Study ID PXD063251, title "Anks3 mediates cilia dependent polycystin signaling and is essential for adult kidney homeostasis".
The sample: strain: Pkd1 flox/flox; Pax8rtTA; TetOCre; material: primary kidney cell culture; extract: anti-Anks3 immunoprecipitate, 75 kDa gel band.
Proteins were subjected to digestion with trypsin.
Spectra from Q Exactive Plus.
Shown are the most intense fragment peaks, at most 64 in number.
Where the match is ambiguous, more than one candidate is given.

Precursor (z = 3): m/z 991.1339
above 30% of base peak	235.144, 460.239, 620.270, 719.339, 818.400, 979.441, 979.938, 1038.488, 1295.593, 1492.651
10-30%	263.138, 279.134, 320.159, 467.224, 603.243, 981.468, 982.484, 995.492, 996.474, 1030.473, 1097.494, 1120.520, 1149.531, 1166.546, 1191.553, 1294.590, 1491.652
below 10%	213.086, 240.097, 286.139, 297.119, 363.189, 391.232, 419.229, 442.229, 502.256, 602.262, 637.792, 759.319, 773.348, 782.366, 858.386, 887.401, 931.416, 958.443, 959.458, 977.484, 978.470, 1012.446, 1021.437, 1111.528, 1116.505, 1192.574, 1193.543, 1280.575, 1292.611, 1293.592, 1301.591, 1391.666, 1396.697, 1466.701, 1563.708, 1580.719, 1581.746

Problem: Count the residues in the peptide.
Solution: 27 amino acid residues.

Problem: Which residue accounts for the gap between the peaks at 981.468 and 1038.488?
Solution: Observed 57.020, residue mass 57.021, matched to glycine (G).

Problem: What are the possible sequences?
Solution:
  YVGVDDDKEVATVDGLEQGYVVC[+57.0215]PSEK: 0.99

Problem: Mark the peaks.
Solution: {"363.189": "y(3)", "460.239": "y(4)", "620.270": "y(5)", "719.339": "y(6)", "818.400": "y(7)", "981.468": "y(8)", "1038.488": "y(9)", "1166.546": "y(10)", "1295.593": "y(11)", "1580.719": "y(14)", "263.138": "b(2)", "320.159": "b(3)", "419.229": "b(4)", "1021.437": "b(9)", "1120.520": "b(10)", "1191.553": "b(11)", "1292.611": "b(12)", "1391.666": "b(13)", "1563.708": "b(15)", "782.366": "b(15)++", "442.229": "y(4)-H2O", "602.262": "y(5)-H2O", "603.243": "y(5)-NH3", "1149.531": "y(10)-NH3", "637.792": "b(12)-H2O++", "773.348": "b(15)-H2O++", "958.443": "b(18)-H2O++", "235.144": "a(2)", "391.232": "a(4)", "286.139": "int. DGL"}